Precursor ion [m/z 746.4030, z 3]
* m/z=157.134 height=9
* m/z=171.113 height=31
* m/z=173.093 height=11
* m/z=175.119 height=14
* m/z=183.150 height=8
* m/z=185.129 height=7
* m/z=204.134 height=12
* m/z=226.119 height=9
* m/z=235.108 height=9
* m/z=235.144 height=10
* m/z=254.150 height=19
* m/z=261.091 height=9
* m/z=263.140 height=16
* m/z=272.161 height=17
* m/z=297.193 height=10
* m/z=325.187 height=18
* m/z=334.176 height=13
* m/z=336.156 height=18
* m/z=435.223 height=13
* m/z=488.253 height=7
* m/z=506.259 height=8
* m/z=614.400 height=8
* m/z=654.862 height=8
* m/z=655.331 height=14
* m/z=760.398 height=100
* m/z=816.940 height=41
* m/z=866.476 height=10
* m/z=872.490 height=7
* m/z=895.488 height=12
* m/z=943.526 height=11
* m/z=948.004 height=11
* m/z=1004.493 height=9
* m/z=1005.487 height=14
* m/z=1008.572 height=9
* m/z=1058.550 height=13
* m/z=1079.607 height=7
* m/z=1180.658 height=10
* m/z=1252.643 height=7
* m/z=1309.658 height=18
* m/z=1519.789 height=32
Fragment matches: y15(2+) 760.40 | y16(2+) 816.94 | y15 1519.79 | b2 171.11 | b3-H2O 254.15 | int. TAY 336.16 | b4-H2O 325.19 | y13 1309.66 | b3 272.16 | int. YV 263.14 | y1 175.12 | y13(2+) 655.33 | int. TAYV 435.22 | y10 1058.55 | int. AYV 334.18 | y18(2+) 948.00 | y9 943.53 | int. AT 173.09 | y17(2+) 866.48 | int. YV-CO 235.14 | int. AY 235.11 | int. AL-CO 157.13 | b5 506.26 | y6 614.40 | y12 1252.64 | b5-H2O 488.25 | int. AL 185.13 | y8 872.49
Putative IDs:
* VATAYVLPLGGHDAEEALAALR - 99%
Calculated monoisotopic mass: 2236.1852 Da | Mass error: +0.9 ppm | Matched intensity: 81% | Bond coverage: 13 of 21

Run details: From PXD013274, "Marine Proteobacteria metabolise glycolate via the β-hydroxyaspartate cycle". Origin (species): Paracoccus denitrificans PD1222. Sample details: strain: PD1222; material: cells; time: mid-exponential phase; extract: SDS lysate, tryptic peptides (SP3). Proteins were digested with trypsin. Instrument | Q Exactive.